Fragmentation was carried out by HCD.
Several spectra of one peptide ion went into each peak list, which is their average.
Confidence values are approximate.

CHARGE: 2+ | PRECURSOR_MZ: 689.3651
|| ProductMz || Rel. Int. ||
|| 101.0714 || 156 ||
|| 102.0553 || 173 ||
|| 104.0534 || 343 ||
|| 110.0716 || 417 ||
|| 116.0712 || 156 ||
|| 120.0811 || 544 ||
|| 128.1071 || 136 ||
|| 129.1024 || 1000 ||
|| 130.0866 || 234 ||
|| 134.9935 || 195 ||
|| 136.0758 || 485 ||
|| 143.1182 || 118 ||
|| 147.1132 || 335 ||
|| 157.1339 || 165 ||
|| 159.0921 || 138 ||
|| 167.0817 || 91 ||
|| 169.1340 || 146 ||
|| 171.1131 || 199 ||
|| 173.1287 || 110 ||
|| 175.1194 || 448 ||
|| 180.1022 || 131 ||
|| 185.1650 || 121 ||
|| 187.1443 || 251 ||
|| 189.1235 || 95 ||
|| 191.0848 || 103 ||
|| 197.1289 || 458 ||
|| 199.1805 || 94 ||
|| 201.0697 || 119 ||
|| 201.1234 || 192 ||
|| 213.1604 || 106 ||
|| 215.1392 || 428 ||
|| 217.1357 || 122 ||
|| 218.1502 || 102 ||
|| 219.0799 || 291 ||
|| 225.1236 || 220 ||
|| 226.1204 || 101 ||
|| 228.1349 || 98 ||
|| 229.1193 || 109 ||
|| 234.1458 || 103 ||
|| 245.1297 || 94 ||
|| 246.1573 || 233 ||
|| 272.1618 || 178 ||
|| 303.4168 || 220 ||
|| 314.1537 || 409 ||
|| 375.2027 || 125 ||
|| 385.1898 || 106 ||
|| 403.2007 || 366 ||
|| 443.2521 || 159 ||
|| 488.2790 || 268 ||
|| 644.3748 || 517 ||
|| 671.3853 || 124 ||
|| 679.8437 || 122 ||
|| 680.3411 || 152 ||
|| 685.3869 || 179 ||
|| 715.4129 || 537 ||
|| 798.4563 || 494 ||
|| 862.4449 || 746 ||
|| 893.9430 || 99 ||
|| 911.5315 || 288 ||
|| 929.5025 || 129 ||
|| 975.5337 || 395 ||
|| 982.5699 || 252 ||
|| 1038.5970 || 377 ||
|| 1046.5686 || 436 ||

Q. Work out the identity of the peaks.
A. {"y1 +R": 175.1194, "y2 +A": 246.1573, "y3 +E": 375.2027, "y4 +L": 488.2790, "y6 +GV": 644.3748, "y7 +A": 715.4129, "y8 +M[Oxidation]": 862.4449, "y9 +I": 975.5337, "y10 +A": 1046.5686, "b2 +MS": 219.0799, "b4 +IA": 403.2007, "y8-CH4SO": 798.4563, "y9-CH4SO": 911.5315, "y10-CH4SO": 982.5699, "b2-H2O": 201.0697, "b3-H2O": 314.1537, "b4-H2O": 385.1898, "a2": 191.0848, "int AGV": 228.1349, "int SIA": 272.1618, "Imm-E": 102.0553, "Imm-M": 104.0534}

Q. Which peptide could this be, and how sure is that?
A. MSIAIM[Oxidation]AGVLEAR, 99%

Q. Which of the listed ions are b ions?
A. b2 and b4.